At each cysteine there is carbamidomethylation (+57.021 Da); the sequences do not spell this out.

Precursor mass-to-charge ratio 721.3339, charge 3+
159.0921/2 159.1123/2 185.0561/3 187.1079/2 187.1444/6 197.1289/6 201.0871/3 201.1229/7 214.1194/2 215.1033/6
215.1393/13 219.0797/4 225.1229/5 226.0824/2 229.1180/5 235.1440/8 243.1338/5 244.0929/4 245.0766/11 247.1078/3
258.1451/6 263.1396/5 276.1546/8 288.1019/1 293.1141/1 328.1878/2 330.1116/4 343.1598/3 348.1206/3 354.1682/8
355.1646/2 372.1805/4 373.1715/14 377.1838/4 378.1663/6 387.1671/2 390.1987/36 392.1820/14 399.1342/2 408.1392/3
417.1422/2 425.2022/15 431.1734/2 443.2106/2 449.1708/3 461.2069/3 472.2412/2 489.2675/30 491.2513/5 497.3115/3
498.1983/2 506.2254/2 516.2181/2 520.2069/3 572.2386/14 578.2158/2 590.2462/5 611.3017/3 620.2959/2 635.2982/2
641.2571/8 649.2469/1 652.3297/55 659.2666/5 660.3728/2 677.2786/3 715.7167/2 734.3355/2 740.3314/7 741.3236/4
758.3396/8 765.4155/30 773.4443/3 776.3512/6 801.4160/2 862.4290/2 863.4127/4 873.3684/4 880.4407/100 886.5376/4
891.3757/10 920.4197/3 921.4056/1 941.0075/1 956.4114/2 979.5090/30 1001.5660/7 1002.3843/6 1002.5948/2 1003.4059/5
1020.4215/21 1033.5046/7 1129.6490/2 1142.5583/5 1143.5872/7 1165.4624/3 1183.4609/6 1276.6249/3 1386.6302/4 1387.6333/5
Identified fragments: 159.11 (int SV-CO); 187.11 (int SV); 201.09 (int EA); 201.12 (int DL-CO); 214.12 (int VN); 215.10 (int VD); 215.14 (a2); 219.08 (int AM[Oxidation]); 225.12 (b2-H2O); 226.08 (int NE-H2O); 229.12 (int DL); 235.14 (int YV-CO); 243.13 (b2); 244.09 (int NE); 245.08 (int DE); 258.15 (y2-H2O); 263.14 (int YV); 276.15 (y2); 293.11 (int EY); 328.19 (int VDL); 330.11 (int EAM[Oxidation]-H2O); 343.16 (int VNE); 348.12 (int EAM[Oxidation]); 354.17 (b3-H2O); 372.18 (b3); 373.17 (y3-NH3); 377.18 (int YVN); 378.17 (int YVD); 390.20 (y3); 392.18 (int EYV); 408.14 (int DEY); 425.20 (b4-H2O); 443.21 (b4); 449.17 (int M[Oxidation]SVD); 461.21 (int LEAM[Oxidation]); 472.24 (y4-NH3); 489.27 (y4); 491.25 (int YVDL); 506.23 (int YVNE); 572.24 (b5-H2O); 590.25 (b5); 635.30 (y5-NH3); 652.33 (y5); 659.27 (b6-H2O); 677.28 (b6); 758.34 (b7-H2O); 765.42 (y6); 776.35 (b7); 862.43 (y7-H2O); 863.41 (y7-NH3); 873.37 (b8-H2O); 880.44 (y7); 891.38 (b8); 979.51 (y8); 1020.42 (b9); 1142.56 (y9); 1165.46 (b10-H2O); 1386.63 (y11); 1387.63 (y11 isotope)
Peptide: ELEAM[Oxidation]SVDEYVDLYVNEK 99%
Formula: C94H144N20O36S | Protein match: 2-methylcitrate dehydratase (SMACR_01359, A0A8S8ZW27) | Organism: Sordaria macrospora | Precursor neutral mass: 2160.980 Da | Order taken from the database: E1-L2, E17-K18

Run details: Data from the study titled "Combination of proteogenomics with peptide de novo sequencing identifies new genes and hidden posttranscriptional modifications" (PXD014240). The sample under study is from Sordaria macrospora. Experimental condition: strain: R19027 (wild type); genotype: wild type; genome: PRJNA391581; material: mycelium; time: 7 days; medium: BMM liquid medium; method: trypsin digestion, pH 8. Protein cleavage by trypsin.